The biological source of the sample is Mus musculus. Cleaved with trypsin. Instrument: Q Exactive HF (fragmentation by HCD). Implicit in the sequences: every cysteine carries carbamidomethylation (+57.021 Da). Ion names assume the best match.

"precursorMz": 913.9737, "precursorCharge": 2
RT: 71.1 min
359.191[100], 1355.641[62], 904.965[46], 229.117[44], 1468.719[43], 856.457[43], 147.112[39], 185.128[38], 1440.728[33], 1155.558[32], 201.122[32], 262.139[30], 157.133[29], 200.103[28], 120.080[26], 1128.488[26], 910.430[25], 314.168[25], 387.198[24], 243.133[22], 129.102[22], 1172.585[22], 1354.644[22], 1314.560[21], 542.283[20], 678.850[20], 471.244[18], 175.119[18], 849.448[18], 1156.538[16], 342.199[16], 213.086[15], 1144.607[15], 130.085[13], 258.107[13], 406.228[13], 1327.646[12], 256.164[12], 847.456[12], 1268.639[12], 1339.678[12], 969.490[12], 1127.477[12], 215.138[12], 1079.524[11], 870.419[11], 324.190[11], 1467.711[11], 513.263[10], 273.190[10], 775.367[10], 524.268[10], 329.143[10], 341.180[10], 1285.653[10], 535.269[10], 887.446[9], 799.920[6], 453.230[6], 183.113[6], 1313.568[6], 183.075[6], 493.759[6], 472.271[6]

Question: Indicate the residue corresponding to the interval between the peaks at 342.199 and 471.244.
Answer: Gap: 129.045 | Match: glutamate (E) | Residue mass: 129.043

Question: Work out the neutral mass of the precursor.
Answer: With 1.00728 as the proton mass, (m/z − 1.00728) × 2 = 1825.933 Da.

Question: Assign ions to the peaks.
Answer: 201.122: a2 | 229.117: b2 | 314.168: int. LEA | 324.190: b3-H2O | 342.199: b3 | 387.198: y3 | 453.230: b4-H2O | 471.244: b4 | 493.759: y8++ | 524.268: b5-H2O | 542.283: b5 | 678.850: y12++ | 799.920: y14++ | 847.456: b15++ | 849.448: y15++ | 870.419: y7-NH3 | 887.446: y7 | 904.965: precursor-H2O++ | 969.490: y8-NH3 | 1155.558: y10-NH3 | 1172.585: y10 | 1268.639: y11-NH3 | 1285.653: y11 | 1339.678: y12-NH3 | 1440.728: b13 | 1467.711: y13-H2O | 1468.719: y13-NH3

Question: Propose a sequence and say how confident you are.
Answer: EVLEALGEVMVNRPRD
How sure: 0.99
Further peaks fit a co-eluting peptide: ALAQEWGCPFMETSAK/2 at m/z 913.41, with 147.112: y1 | 185.128: b2 | 256.164: b3 | 406.228: y4 | 513.263: b5 | 535.269: y5 | 910.430: y8 | 1127.477: y10